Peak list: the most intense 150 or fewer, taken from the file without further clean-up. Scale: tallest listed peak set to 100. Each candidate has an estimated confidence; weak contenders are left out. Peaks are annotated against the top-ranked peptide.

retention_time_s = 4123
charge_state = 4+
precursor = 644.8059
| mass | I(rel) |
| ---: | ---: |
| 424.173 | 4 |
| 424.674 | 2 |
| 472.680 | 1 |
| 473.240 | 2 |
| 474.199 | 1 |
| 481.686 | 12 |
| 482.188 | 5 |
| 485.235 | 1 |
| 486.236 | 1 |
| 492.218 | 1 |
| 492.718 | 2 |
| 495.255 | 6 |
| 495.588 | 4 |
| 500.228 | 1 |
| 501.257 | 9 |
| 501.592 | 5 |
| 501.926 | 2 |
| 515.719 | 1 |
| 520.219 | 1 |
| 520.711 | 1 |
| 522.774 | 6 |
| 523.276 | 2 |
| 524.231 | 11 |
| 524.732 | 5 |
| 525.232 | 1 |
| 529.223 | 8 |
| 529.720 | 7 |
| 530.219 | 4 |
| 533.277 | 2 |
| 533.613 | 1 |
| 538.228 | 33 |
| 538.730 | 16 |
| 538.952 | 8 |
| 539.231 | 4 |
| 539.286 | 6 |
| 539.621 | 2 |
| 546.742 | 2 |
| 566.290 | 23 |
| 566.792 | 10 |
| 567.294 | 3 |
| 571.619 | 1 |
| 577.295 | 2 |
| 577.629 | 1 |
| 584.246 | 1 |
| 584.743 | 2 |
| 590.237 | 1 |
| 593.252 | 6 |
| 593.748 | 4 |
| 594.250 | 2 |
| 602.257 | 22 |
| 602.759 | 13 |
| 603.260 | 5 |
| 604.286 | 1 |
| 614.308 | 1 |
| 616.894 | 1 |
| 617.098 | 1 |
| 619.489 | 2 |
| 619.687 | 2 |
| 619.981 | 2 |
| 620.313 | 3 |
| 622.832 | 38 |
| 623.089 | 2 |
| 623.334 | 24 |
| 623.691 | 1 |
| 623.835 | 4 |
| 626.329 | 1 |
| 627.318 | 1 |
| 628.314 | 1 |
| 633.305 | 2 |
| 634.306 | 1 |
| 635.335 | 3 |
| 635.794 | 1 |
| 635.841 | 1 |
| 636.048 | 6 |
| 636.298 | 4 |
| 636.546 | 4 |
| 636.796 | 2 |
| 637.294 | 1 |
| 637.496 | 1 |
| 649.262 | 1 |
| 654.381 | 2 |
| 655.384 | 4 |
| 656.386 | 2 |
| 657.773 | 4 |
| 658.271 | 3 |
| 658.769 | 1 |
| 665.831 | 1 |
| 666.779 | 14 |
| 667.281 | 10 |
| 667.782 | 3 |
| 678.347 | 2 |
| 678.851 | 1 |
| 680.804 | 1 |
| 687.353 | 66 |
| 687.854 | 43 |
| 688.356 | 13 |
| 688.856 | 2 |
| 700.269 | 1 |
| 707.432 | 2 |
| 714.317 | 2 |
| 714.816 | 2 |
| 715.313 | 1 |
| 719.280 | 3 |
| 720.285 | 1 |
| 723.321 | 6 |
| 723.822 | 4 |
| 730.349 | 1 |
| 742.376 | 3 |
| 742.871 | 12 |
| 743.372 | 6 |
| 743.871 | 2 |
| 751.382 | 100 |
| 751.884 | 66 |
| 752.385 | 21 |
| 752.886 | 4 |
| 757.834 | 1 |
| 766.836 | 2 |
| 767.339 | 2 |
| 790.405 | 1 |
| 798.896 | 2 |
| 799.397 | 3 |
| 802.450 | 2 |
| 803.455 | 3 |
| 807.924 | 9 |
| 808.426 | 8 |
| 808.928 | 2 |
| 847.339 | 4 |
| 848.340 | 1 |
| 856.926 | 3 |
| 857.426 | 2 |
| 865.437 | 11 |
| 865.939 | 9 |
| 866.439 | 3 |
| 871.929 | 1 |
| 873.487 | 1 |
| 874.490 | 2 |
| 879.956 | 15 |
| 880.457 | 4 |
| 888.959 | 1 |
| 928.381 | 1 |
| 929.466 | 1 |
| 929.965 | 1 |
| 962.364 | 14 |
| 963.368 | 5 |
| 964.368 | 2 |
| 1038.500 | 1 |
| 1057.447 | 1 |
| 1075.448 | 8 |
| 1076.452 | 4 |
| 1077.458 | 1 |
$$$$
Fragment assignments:
| m/z | ion |
|---|---|
| 473.240 | y7^2 |
| 522.774 | y8^2 |
| 566.290 | y9^2 |
| 622.832 | y10^2 |
| 687.353 | y11^2 |
| 751.382 | y12^2 |
| 501.257 | y12^3 |
| 807.924 | y13^2 |
| 538.952 | y13^3 |
| 865.437 | y14^2 |
| 577.295 | y14^3 |
| 929.466 | y15^2 |
| 619.981 | y15^3 |
| 590.237 | b5 |
| 719.280 | b6 |
| 847.339 | b7 |
| 424.173 | b7^2 |
| 962.364 | b8 |
| 481.686 | b8^2 |
| 1075.448 | b9 |
| 538.228 | b9^2 |
| 602.257 | b10^2 |
| 666.779 | b11^2 |
| 723.321 | b12^2 |
| 766.836 | b13^2 |
| 799.397 | y6-H2O |
| 678.347 | y11-H2O^2 |
| 742.376 | y12-H2O^2 |
| 742.871 | y12-NH3^2 |
| 856.926 | y14-NH3^2 |
| 472.680 | b8-H2O^2 |
| 1057.447 | b9-H2O |
| 529.223 | b9-H2O^2 |
| 593.252 | b10-H2O^2 |
| 657.773 | b11-H2O^2 |
| 714.317 | b12-H2O^2 |
| 757.834 | b13-H2O^2 |
| 485.235 | internal QDLQ |
| 424.674 | b7^2+i |
| 482.188 | b8^2+i |
| 501.592 | y12^3+i |
| 501.926 | y12^3+2i |
| 523.276 | y8^2+i |
| 529.720 | b9-H2O^2+i |
| 530.219 | b9-H2O^2+2i |
| 538.730 | b9^2+i |
| 539.231 | b9^2+2i |
| 539.286 | y13^3+i |
| 539.621 | y13^3+2i |
| 566.792 | y9^2+i |
| 567.294 | y9^2+2i |
| 577.629 | y14^3+i |
| 593.748 | b10-H2O^2+i |
| 594.250 | b10-H2O^2+2i |
| 602.759 | b10^2+i |
| 603.260 | b10^2+2i |
| 620.313 | y15^3+i |
| 623.334 | y10^2+i |
| 623.835 | y10^2+2i |
| 658.271 | b11-H2O^2+i |
| 658.769 | b11-H2O^2+2i |
| 667.281 | b11^2+i |
| 667.782 | b11^2+2i |
| 678.851 | y11-H2O^2+i |
| 687.854 | y11^2+i |
| 688.356 | y11^2+2i |
| 688.856 | y11^2+3i |
| 714.816 | b12-H2O^2+i |
| 715.313 | b12-H2O^2+2i |
| 720.285 | b6+i |
| 723.822 | b12^2+i |
| 743.372 | y12-NH3^2+i |
| 743.871 | y12-NH3^2+2i |
| 751.884 | y12^2+i |
| 752.385 | y12^2+2i |
| 752.886 | y12^2+3i |
| 767.339 | b13^2+i |
| 808.426 | y13^2+i |
| 808.928 | y13^2+2i |
| 848.340 | b7+i |
| 857.426 | y14-NH3^2+i |
| 865.939 | y14^2+i |
| 866.439 | y14^2+2i |
| 929.965 | y15^2+i |
| 963.368 | b8+i |
| 964.368 | b8+2i |
| 1076.452 | b9+i |
| 1077.458 | b9+2i |
Possible identities:
  FSHMSEQDLQELSVQVEEERR, confident
Modifications: none; Molecular formula: C107H170N32O40S; Calculated monoisotopic mass: 2575.1973 Da; Intensity explained: 85%; Species: Mus musculus

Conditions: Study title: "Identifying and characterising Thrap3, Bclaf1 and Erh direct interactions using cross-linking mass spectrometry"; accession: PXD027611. In terms of species, the sample is from Mus musculus. The sample: strain: mouse embryonic stem cells; material: nuclear extract; treatment: DSSO cross-linking; extract: anti-ARID1A immunoprecipitation, high-pH reversed-phase fractionated. Digestion enzyme: trypsin. The spectra come from Orbitrap Fusion Lumos, and fragmentation was by CID.